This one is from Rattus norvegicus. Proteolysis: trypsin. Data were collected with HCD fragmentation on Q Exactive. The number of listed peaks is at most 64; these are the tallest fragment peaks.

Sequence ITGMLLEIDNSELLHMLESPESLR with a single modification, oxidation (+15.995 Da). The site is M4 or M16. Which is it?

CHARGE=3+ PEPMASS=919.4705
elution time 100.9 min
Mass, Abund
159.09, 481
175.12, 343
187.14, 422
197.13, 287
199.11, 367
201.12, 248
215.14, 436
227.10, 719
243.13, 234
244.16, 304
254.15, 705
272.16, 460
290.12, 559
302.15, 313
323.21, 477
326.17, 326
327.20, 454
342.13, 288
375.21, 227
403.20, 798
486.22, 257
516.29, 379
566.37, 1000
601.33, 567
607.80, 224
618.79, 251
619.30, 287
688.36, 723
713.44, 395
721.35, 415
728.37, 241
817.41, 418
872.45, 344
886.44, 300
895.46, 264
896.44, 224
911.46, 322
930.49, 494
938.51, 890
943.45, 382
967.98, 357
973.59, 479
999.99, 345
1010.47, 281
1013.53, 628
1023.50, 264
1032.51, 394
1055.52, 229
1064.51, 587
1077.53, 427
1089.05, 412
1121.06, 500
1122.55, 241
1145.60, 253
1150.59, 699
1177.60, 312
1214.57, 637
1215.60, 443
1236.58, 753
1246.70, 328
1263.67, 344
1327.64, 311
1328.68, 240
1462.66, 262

Compatible with b4 at 403.20, y18++ at 1064.51 and y10 at 1214.57: M16. Not compatible: M4. It is on M16, making the peptide ITGMLLEIDNSELLHM(+15.99)LESPESLR.

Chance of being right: 99%
Annotation:
m/z 175.12: y1
m/z 601.33: y5
m/z 688.36: y6
m/z 817.41: y7
m/z 930.49: y8
m/z 1077.53: y9
m/z 1214.57: y10
m/z 607.80: y10++
m/z 943.45: y16++
m/z 999.99: y17++
m/z 1064.51: y18++
m/z 1121.06: y19++
m/z 1177.60: y20++
m/z 215.14: b2
m/z 272.16: b3
m/z 403.20: b4
m/z 516.29: b5
m/z 1013.53: y9-CH4SO
m/z 1263.67: y11-CH4SO
m/z 1055.52: y18-H2O++
m/z 1089.05: y19-CH4SO++
m/z 1145.60: y20-CH4SO++
m/z 197.13: b2-H2O
m/z 254.15: b3-H2O
m/z 187.14: a2
m/z 244.16: a3
m/z 375.21: a4
m/z 290.12: int TGM
m/z 302.15: int GML